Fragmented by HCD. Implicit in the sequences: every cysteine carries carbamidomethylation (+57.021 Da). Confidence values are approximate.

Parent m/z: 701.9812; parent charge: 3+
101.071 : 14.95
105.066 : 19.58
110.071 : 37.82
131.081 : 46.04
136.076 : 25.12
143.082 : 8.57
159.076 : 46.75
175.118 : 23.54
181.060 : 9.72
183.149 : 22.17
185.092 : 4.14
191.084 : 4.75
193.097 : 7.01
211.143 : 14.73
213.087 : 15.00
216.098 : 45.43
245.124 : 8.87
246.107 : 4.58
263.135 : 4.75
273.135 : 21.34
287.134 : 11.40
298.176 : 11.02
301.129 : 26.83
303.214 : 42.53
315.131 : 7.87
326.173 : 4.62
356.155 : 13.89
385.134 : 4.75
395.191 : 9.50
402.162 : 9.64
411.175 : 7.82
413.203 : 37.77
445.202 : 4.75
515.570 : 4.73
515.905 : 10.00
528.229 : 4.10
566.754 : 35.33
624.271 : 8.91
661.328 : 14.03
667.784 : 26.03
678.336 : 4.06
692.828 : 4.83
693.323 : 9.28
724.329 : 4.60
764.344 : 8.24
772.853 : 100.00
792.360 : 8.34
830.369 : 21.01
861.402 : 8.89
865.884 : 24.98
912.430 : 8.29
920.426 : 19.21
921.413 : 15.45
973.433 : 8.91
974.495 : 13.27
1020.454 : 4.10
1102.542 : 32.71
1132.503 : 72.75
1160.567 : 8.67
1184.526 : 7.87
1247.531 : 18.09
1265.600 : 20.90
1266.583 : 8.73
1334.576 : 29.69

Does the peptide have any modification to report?
The answer is no.

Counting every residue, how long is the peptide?
Residues: 19.

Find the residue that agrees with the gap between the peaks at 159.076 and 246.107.
The spacing comes out at 87.031. That corresponds to serine (S), residue mass 87.032.

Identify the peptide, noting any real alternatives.
SASQADPLSDPDQMNEDKR
Confidence in the match: secure, 99%
Not ruled out: -

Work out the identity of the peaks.
101.071 = imm Q, 131.081 = a2, 159.076 = b2, 175.118 = y1, 183.149 = int(PL-CO), 185.092 = int(DP-CO), 211.143 = int(PL), 213.087 = int(DP), 216.098 = int(SQ), 246.107 = b3, 287.134 = int(ASQ), 298.176 = int(PLS), 303.214 = y2, 315.131 = int(QAD), 326.173 = int(DPL), 356.155 = b4-H2O, 402.162 = int(SQAD), 413.203 = int(DPLS), 445.202 = b5, 566.754 = y9 2+, 624.271 = y10 2+, 661.328 = y5, 667.784 = y11 2+, 724.329 = y12 2+, 764.344 = y13-NH3 2+, 772.853 = y13 2+, 792.360 = y6, 830.369 = y14 2+, 865.884 = y15 2+, 920.426 = y7, 921.413 = y16-NH3 2+, 973.433 = y17 2+, 1132.503 = y9, 1247.531 = y10, 1334.576 = y11

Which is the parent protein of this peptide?
Pro-glucagon (GCG, P01275), residues 34 to 52.

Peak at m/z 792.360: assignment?
The peak at m/z 792.360 is y6: the last 6 residues (MNEDKR), charge 1+.

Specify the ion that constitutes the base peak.
m/z 772.853 = y13 2+; the last 13 residues (PLSDPDQMNEDKR), charge 2+.

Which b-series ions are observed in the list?
b2, b3 and b5.